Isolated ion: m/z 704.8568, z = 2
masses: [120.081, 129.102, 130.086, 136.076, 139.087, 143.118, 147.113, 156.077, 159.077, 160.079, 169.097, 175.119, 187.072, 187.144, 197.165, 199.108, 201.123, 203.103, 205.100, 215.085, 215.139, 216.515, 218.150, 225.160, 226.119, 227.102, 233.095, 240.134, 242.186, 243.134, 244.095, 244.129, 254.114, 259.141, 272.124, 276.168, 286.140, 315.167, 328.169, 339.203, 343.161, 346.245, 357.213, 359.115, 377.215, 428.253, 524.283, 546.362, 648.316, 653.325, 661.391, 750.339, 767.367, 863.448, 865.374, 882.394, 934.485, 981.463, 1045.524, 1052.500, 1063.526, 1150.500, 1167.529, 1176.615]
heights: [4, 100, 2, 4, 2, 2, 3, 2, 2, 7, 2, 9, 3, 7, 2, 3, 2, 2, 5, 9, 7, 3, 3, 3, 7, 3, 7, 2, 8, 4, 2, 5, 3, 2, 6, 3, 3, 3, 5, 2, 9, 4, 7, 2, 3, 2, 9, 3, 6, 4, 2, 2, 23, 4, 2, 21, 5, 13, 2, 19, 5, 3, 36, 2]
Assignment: LKDAVDNEFTTR
Assignment confidence: confident
Modifications: none
Elemental formula: C60H97N17O22
Matched intensity: 45%
Bonds covered: 11 of 11
Neutral mass: 1407.699 Da
Peptide ends: one end was not made by the enzyme
Residues the ladder does not order: none
Marked peaks: 1167.529 is y10, 767.367 is y6, 882.394 is y7, 1052.500 is y9, 981.463 is y8, 524.283 is y4, 175.119 is y1, 242.186 is b2, 357.213 is b3, 648.316 is y11(2+), 244.129 is int(KD), 653.325 is y5, 120.081 is F immonium, 377.215 is y3, 276.168 is y2, 187.072 is int(DA), 1150.500 is y10-NH3, 315.167 is int(KDA), 225.160 is b2-NH3, 286.140 is int(DAV), 750.339 is y6-NH3, 159.077 is int(DA-CO), 428.253 is b4, 339.203 is b3-H2O, 865.374 is y7-NH3, 203.103 is int(TT), 259.141 is y2-NH3

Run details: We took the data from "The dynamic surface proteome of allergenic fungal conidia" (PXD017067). Sample conditions: organism: Alternaria alternata; material: resting conidia. Enzymatic digestion was performed using trypsin. Instrument = Q Exactive.